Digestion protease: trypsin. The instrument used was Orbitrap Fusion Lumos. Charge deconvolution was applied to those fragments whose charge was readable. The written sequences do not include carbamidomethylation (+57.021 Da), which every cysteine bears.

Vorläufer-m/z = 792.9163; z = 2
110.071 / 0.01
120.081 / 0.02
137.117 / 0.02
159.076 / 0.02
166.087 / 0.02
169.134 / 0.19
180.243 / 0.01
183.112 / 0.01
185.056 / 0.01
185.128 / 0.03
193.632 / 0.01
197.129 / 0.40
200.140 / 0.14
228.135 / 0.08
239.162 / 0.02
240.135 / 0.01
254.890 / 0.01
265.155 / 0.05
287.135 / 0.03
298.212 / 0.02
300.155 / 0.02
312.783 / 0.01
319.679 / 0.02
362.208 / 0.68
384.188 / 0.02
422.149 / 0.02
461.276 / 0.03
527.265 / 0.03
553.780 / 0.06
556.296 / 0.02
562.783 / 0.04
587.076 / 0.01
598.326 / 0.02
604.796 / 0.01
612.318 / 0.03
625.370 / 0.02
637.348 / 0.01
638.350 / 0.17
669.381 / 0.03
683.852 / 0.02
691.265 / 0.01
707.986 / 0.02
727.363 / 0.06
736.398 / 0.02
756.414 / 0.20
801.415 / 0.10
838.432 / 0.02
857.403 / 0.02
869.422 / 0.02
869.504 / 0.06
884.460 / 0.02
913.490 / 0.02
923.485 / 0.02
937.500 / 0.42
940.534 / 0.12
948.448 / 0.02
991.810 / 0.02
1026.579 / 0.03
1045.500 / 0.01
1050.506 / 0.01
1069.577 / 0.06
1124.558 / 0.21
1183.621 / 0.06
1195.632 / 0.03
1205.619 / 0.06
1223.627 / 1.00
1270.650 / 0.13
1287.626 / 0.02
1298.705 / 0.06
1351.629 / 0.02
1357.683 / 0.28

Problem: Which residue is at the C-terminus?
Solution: That is phenylalanine (F).

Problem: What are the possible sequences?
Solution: TGQPLKEDPSAVPVF [high, 99%]

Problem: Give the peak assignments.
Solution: 166.087 y1, 265.155 y2, 362.208 y3, 461.276 y4, 1298.705 y12, 159.076 b2, 287.135 b3, 384.188 b4, 625.370 b6, 527.265 b10^2, 1124.558 b11, 562.783 b11^2, 1223.627 b12, 612.318 b12^2, 736.398 b7-H2O, 553.780 b11-H2O^2, 1205.619 b12-H2O, 1195.632 a12, 169.134 int(VP-CO), 197.129 int(VP), 120.081 imm. F

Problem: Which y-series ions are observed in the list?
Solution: y1, y2, y3, y4 and y12.

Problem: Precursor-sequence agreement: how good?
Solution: The theoretical value, m/z 792.9170, yields a relative error of -0.9 ppm.

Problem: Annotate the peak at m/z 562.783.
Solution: At m/z 562.783 the ion is b11^2, which denotes the first 11 residues (TGQPLKEDPSA), charge 2+.